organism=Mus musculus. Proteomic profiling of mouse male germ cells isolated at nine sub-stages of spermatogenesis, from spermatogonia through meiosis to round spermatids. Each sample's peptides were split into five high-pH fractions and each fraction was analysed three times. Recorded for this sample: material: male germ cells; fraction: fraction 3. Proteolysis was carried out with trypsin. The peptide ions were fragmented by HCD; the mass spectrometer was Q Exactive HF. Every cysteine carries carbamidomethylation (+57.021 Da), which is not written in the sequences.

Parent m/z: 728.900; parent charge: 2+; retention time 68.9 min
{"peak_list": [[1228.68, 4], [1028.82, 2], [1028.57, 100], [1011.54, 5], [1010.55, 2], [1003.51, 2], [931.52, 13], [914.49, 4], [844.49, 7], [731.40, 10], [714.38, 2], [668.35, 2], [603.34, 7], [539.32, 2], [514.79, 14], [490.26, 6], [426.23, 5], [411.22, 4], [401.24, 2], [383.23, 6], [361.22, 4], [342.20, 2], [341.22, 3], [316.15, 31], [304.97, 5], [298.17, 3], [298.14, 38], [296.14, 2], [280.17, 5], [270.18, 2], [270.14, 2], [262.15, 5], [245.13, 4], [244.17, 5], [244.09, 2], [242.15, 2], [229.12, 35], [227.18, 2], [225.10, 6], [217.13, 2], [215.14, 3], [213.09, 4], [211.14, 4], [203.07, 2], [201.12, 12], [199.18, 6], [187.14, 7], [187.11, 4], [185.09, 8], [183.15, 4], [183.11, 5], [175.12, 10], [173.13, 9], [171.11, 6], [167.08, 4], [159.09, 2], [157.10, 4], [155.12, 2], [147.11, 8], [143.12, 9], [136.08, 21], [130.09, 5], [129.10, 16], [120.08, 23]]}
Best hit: LDSLPSLQIEVSR - 99%
Theoretical neutral mass: 1455.7933 Da; Explained intensity: 68%; Bond coverage: 11 of 12; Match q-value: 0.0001; Protein match: Nuclear cap-binding protein subunit 3 (Ncbp3, Q8BZR9); Species: Mus musculus; Residues whose order the peaks leave open: L1-D2
Marked peaks:
157.10  int(PS-CO)
167.08  int(PS-H2O)
175.12  y1
183.15  int(LP-CO)
185.09  int(PS)
187.11  int(VS)
201.12  a2
203.07  int(DS)
211.14  int(LP)
229.12  b2
242.15  int(LQ)
245.13  y2-NH3
262.15  y2
280.17  int(SLP-H2O)
298.14  b3-H2O
298.17  int(SLP)
316.15  b3
342.20  int(IEV)
361.22  y3
411.22  b4-H2O
426.23  int(PSLQ)
490.26  y4
514.79  y9²⁺
603.34  y5
714.38  y6-NH3
731.40  y6
844.49  y7
914.49  y8-NH3
931.52  y8
1010.55  y9-H2O
1011.54  y9-NH3
1028.57  y9
1228.68  y11